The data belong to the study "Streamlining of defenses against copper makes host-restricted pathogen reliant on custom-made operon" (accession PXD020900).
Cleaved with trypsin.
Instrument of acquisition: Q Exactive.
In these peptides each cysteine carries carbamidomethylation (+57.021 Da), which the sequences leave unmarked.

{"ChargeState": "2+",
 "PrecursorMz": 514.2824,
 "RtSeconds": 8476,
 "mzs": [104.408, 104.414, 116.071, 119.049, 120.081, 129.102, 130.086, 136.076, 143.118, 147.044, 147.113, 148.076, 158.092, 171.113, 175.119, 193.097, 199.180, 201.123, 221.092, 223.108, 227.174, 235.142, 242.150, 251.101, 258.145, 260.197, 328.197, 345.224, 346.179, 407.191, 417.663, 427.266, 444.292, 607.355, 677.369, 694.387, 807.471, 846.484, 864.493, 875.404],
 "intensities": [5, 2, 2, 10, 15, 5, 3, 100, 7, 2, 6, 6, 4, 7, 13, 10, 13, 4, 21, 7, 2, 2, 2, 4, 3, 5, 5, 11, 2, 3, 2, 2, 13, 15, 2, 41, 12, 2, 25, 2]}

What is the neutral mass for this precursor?
The expression (m/z − 1.00728) × 2 evaluates to 1026.550 Da.

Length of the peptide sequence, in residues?
9 residues.

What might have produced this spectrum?
YGLSYVGLR, probability 99%

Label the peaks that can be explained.
* 136.076 = Imm-Y
* 143.118 = int GL-CO
* 158.092 = y1-NH3
* 171.113 = int GL
* 175.119 = y1
* 193.097 = a2
* 201.123 = int LS
* 221.092 = b2
* 223.108 = int SY-CO
* 251.101 = int SY
* 258.145 = int GLS
* 328.197 = y3-NH3
* 345.224 = y3
* 407.191 = int SYVG
* 427.266 = y4-NH3
* 444.292 = y4
* 607.355 = y5
* 694.387 = y6
* 807.471 = y7
* 846.484 = y8-H2O
* 864.493 = y8

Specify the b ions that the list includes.
b2.